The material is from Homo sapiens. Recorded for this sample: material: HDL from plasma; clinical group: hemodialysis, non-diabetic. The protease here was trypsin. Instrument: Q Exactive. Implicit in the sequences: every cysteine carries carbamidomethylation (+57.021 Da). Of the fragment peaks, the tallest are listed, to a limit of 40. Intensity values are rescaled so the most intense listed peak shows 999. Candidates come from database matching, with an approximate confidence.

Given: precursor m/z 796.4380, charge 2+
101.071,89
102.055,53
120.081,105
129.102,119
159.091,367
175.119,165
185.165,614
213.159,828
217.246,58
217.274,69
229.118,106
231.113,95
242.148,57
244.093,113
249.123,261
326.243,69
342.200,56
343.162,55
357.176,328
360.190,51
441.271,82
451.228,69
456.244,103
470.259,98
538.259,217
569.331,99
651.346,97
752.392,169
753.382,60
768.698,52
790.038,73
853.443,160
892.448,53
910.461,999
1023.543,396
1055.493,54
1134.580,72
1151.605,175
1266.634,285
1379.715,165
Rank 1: VLLDQLGTTISFER 0.99
PTMs: none | Monoisotopic mass: 1590.8617 Da | Error: -0.2 ppm | Explained intensity: 80% | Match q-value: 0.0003 | From protein: Apolipoprotein B-100 (APOB, P04114) | Residues: 2296-2309 | Organism: Homo sapiens | Order not shown by the fragments: V1-L2, F12-E13
Assigned peaks:
101.071,89 imm. Q
102.055,53 imm. E
120.081,105 imm. F
129.102,119 ?
159.091,367 ?
175.119,165 y1
185.165,614 a2
213.159,828 b2
217.246,58 ?
217.274,69 ?
229.118,106 LD internal
231.113,95 ?
242.148,57 QL internal
244.093,113 DQ internal
249.123,261 ?
326.243,69 b3
342.200,56 LLD internal
343.162,55 ?
357.176,328 LDQ internal
360.190,51 ?
441.271,82 b4
451.228,69 y3
456.244,103 ?
470.259,98 LLDQ internal
538.259,217 y4
569.331,99 b5
651.346,97 y5
752.392,169 y6
753.382,60 ?
768.698,52 ?
790.038,73 ?
853.443,160 y7
892.448,53 y8-18
910.461,999 y8
1023.543,396 y9
1055.493,54 ?
1134.580,72 y10-17
1151.605,175 y10
1266.634,285 y11
1379.715,165 y12